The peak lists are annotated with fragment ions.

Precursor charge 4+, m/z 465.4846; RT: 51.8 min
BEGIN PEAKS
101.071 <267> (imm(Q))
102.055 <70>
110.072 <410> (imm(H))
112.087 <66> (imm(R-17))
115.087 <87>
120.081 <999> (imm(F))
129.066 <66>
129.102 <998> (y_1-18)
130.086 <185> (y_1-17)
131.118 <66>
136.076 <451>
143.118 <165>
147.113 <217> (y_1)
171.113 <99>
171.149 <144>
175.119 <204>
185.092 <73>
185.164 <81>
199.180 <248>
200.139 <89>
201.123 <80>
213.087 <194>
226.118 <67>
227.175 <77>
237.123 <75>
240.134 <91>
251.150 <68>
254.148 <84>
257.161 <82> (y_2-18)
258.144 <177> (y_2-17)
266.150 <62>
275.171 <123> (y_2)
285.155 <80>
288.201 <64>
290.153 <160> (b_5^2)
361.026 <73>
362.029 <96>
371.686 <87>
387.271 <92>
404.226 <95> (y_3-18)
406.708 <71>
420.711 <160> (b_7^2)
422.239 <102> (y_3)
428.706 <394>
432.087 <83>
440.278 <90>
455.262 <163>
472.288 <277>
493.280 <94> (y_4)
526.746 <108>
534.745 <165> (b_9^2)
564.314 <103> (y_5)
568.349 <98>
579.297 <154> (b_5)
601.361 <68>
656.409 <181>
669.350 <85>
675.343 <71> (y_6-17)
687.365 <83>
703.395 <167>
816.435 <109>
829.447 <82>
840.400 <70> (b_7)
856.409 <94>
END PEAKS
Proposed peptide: RLGHDFNP(+15.99)DVQAAFQK (prob. 0.40) / RLGH(+15.99)DFNPDVQAAFQK (prob. 0.10) / something unlisted (prob. 0.50)
Same sequence; the site is what is uncertain.

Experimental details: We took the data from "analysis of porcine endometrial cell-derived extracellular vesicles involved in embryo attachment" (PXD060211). The sample derives from Sus scrofa domesticus. The study asks how hormone treatment of primary porcine endometrial cells changes the protein cargo of their secreted extracellular vesicles and their effect on embryo attachment. Vesicles from untreated cells and from cells treated with diestrus-like estradiol plus progesterone were compared by proteomics, with three biological replicates per group. Digestion: trypsin. Mass spectrometer used: Q Exactive.